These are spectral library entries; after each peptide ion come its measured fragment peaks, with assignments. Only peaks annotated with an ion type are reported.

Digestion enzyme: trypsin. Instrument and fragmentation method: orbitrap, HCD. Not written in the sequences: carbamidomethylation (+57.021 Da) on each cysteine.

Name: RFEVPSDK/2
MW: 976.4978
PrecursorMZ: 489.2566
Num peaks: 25
102.055 8 immonium E
112.087 8 immonium R-NH3
120.081 8 immonium F
129.102 100 y1-H2O
130.086 70 y1-NH3
147.112 79 y1
157.097 5 int PS-CO
185.092 9 int PS
244.130 6 y2-H2O
262.139 33 y2
300.119 7 int PSD
304.174 5 b2
331.162 5 y3-H2O
349.171 5 y3
428.210 7 y4-H2O
433.218 74 b3
446.228 34 y4
480.249 17 p-H2O^2
504.291 28 a4
515.260 6 b4-NH3
532.286 86 b4
545.294 5 y5
688.373 7 a6
716.363 8 b6
831.396 59 b7
ID confidence: secure

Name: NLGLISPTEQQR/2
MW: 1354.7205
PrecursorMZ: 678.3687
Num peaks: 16
171.113 4 int LG
175.119 14 y1
200.139 66 a2
211.108 6 b2-NH3
228.134 100 b2
268.129 5 b3-NH3
284.197 5 int LGL
285.155 88 b3
370.244 5 a4
379.690 7 y6^2
398.239 32 b4
431.236 7 y3
758.378 47 y6
845.409 91 y7
958.496 56 y8
1128.603 39 y10
ID confidence: secure

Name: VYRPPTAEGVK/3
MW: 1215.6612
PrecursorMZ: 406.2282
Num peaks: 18
129.102 28 y1-H2O
130.086 15 y1-NH3
136.076 31 immonium Y
147.112 25 y1
210.125 4 b3^2
235.145 9 a2
303.203 11 y3
320.171 11 int YR
419.248 5 b3
468.771 7 y9-H2O^2
477.773 26 y9^2
486.258 4 b9^2
503.284 7 y5
550.298 19 y10-H2O^2
559.303 100 y10^2
798.435 17 y8
943.504 12 a9
971.497 15 b9
ID confidence: secure

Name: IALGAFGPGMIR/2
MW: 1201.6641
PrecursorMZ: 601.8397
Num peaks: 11
120.080 100 immonium F
157.133 36 a2
175.118 9 y1
185.127 60 b2
242.149 14 int ALG
573.316 10 y5
630.332 45 y6
777.404 34 y7
848.444 15 y8
905.457 71 y9
1018.530 16 y10
ID confidence: secure

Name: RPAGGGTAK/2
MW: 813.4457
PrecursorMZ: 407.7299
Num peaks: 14
112.087 5 immonium R-NH3
129.102 100 y1-H2O
130.086 86 y1-NH3
147.112 98 y1
218.149 28 y2
290.152 15 b7-H2O^2
398.723 24 p-H2O^2
496.263 18 b6
569.316 32 a7
579.298 20 b7-H2O
597.309 45 b7
640.350 68 a8
658.348 14 y8
668.347 35 b8
ID confidence: secure

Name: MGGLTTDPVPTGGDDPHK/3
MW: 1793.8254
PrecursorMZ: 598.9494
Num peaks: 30
104.053 31 immonium M
110.071 6 immonium H
129.102 4 y1-H2O
130.086 6 y1-NH3
143.117 4 int GL-CO
147.112 13 y1
169.133 21 int PV-CO
171.112 28 int GL
189.069 6 b2
197.128 10 int PV
199.107 19 int PT
207.123 4 int PH-CO
235.119 34 int PH
246.090 28 b3
266.159 5 y2-H2O
284.170 13 y2
331.178 16 a4
359.172 6 b4
363.211 13 y3-H2O
381.223 100 y3
462.213 25 y9^2
496.249 5 y4
543.202 28 int PTGGDD
658.285 5 b7-H2O
676.290 5 b7
725.319 30 y7
826.371 27 y8
905.401 6 y9-H2O
906.400 6 y9-NH3
923.417 55 y9
ID confidence: secure